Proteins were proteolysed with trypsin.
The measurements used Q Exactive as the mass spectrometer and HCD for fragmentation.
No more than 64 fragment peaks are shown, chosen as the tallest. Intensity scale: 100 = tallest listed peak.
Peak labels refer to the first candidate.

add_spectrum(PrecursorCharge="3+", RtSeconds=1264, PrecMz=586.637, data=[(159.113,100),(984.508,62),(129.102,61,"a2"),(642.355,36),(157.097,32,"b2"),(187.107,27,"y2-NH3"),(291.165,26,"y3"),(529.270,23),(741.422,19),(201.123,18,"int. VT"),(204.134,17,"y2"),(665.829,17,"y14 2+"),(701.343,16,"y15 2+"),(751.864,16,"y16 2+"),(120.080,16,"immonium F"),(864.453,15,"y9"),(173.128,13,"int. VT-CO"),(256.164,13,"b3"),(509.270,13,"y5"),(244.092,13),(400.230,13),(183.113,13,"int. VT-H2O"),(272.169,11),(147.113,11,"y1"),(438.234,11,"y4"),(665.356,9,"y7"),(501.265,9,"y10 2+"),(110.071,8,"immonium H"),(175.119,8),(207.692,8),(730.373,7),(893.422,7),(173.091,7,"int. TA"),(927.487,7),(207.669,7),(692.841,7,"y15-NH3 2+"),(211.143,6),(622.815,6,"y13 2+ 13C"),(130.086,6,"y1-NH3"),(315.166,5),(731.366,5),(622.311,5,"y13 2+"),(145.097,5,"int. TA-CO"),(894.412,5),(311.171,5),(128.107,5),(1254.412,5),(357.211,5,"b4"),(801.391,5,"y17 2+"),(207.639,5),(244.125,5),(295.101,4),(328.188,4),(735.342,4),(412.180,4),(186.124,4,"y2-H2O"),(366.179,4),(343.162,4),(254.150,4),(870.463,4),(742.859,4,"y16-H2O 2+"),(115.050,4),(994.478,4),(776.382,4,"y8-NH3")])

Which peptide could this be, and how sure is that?
GVVTASAGNHAQGVAFSGK (near certain, 99%)